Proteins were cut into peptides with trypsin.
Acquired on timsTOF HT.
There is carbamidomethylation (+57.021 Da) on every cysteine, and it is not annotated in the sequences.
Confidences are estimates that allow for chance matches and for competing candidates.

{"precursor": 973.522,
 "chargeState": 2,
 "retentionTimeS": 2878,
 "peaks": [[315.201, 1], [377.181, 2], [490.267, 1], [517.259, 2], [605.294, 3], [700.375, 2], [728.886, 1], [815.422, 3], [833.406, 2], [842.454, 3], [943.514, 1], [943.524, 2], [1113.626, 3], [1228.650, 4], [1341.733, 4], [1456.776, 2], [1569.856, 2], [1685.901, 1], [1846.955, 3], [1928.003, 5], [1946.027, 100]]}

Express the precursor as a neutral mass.
1945.029 Da, which is the difference m/z − 1.00728 multiplied by 2.

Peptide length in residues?
18 amino acid residues.

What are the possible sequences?
1. VYNLDIN(deam)GLKNALSN(deam)APK (prob. 90%)
2. VYNLDIN(deam)GLKN(deam)ALSNAPK (prob. 5%)
The peaks do not settle the modification site.

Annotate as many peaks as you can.
mz,ion
315.201,y3+
377.181,b3+
490.267,b4+
517.259,y5+
605.294,b5+
700.375,b6-H2O+
728.886,y14++
815.422,y8+
833.406,b7+
842.454,y16++
943.524,y9+
1113.626,y11+
1228.650,y12+
1341.733,y13+
1456.776,y14+
1569.856,y15+
1846.955,y17+
1946.027,prec+

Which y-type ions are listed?
y3, y5, y8, y9, y11, y12, y13, y14, y15, y16 and y17.